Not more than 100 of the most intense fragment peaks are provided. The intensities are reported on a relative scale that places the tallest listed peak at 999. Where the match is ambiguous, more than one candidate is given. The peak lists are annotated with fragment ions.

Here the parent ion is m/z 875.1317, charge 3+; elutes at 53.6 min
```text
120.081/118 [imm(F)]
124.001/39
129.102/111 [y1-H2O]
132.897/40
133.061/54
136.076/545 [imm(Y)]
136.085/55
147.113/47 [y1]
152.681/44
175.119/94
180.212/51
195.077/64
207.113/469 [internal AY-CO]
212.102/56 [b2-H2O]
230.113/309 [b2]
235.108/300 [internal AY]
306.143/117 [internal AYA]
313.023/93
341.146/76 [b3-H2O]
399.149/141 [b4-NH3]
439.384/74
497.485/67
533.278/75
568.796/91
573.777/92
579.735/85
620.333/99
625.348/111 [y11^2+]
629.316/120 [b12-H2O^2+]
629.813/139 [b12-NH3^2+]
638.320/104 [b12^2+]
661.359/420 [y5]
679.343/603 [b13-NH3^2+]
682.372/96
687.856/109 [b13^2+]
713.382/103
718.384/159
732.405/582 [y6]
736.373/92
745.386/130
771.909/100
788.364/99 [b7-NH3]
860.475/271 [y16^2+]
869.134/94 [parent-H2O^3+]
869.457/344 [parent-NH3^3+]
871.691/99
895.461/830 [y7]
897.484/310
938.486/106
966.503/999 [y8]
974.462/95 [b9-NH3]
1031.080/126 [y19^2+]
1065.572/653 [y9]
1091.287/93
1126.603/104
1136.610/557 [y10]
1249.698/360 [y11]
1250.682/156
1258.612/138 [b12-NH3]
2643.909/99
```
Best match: QTEGFKNVSLGNVLAVAYATQREK
ID confidence: near certain
Formula: C115H187N33O37
Calculated mass: 2622.3766 Da
Bond coverage: 12 of 23
Observed mass: 2622.373 Da
Residues the ladder does not order: Q1-T2, E3-F5, K6-V8, S9-N12, T20-E23

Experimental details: The sample material stems from Homo sapiens. For digestion, trypsin was used. Ion dissociation was performed by HCD.